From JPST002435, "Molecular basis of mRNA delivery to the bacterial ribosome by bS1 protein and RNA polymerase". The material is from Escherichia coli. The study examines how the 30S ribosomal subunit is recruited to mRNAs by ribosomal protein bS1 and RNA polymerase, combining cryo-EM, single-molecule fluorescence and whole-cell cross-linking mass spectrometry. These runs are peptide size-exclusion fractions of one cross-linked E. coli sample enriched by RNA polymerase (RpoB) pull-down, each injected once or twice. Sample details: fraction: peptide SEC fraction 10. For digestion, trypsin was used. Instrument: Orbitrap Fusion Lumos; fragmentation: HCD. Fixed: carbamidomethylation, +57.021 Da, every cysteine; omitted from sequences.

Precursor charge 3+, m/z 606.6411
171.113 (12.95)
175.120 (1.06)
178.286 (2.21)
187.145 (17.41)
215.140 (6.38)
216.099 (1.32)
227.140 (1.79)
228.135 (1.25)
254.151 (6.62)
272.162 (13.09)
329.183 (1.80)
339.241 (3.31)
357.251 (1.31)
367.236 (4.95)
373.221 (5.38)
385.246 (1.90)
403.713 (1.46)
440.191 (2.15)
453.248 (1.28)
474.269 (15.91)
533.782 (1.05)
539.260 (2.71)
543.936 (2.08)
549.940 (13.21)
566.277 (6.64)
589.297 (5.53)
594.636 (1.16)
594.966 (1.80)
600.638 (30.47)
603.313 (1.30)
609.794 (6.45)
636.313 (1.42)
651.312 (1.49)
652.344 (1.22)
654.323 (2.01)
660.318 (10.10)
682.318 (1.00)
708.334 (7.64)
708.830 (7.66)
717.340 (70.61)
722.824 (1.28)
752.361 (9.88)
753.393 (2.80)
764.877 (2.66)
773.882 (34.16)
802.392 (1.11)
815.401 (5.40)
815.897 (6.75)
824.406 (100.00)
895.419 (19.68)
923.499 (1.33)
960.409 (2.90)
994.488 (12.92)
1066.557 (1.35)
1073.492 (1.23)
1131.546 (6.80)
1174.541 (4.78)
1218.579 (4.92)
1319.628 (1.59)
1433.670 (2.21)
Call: GITINTSHVE(+14.02)YDTPTR (confidence 0.90)
Modifications: methylation on E10
Chemical formula: C78H124N22O28
Precursor mass error: +3.3 ppm
Bonds covered: 13 of 15
Species: Escherichia coli
Residues whose order the peaks leave open: G1-I2, P14-T15
Assignments: b2 = 171.113, y1 = 175.120, internal-IT-CO = 187.145, internal-IT = 215.140, internal-NT = 216.099, internal-IN = 228.135, b3-H2O = 254.151, b3 = 272.162, internal-TIN = 329.183, a4 = 357.251, b4-H2O = 367.236, y3 = 373.221, b4 = 385.246, b8-H2O++ = 403.713, internal-NTSH = 440.191, b9-H2O++ = 453.248, y4 = 474.269, b10++ = 533.782, y14+++ = 549.940, y9++ = 566.277, y5 = 589.297, precursor-H2O+++ = 600.638, y10++ = 609.794, y11-H2O++ = 651.312, y11++ = 660.318, y12-H2O++ = 708.334, y12-NH3++ = 708.830, y12++ = 717.340, y6 = 752.361, y13-H2O++ = 764.877, y13++ = 773.882, y14-H2O++ = 815.401, y14-NH3++ = 815.897, y14++ = 824.406, y7 = 895.419, b9 = 923.499, y8 = 994.488, b10 = 1066.557, y9 = 1131.546, y10 = 1218.579, y11 = 1319.628, y12 = 1433.670